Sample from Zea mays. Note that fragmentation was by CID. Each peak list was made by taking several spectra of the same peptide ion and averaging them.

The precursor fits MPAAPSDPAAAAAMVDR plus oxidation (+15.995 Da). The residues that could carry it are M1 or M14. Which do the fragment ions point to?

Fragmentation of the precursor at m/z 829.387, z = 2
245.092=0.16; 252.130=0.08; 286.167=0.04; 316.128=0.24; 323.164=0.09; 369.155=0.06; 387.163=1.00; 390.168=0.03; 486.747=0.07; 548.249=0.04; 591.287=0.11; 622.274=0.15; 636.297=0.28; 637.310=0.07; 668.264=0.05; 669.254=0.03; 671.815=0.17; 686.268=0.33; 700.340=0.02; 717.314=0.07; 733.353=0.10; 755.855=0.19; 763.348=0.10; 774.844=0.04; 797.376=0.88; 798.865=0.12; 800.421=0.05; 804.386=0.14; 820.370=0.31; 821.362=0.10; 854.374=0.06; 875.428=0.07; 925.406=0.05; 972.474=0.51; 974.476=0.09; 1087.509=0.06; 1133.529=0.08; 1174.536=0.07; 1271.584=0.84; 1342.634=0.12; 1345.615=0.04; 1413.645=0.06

b4 at 387.163, y10 at 972.474 and y13 at 1271.584: consistent with M1, not with M14. The site turns out to be M1: M[+15.9949]PAAPSDPAAAAAMVDR.

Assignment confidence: very strong
Peak identities: 591.287 is y5, 733.353 is y7, 804.386 is y8, 875.428 is y9, 972.474 is y10, 486.747 is y10^2+, 1087.509 is y11, 1174.536 is y12, 1271.584 is y13, 636.297 is y13^2+, 1342.634 is y14, 671.815 is y14^2+, 1413.645 is y15, 755.855 is y16^2+, 245.092 is b2, 316.128 is b3, 387.163 is b4, 686.268 is b7, 854.374 is b9, 925.406 is b10, 252.130 is b3-CH4SO, 323.164 is b4-CH4SO, 369.155 is b4-H2O, 622.274 is b7-CH4SO, 668.264 is b7-H2O, 797.376 is precursor-CH4SO^2+, 820.370 is precursor-H2O^2+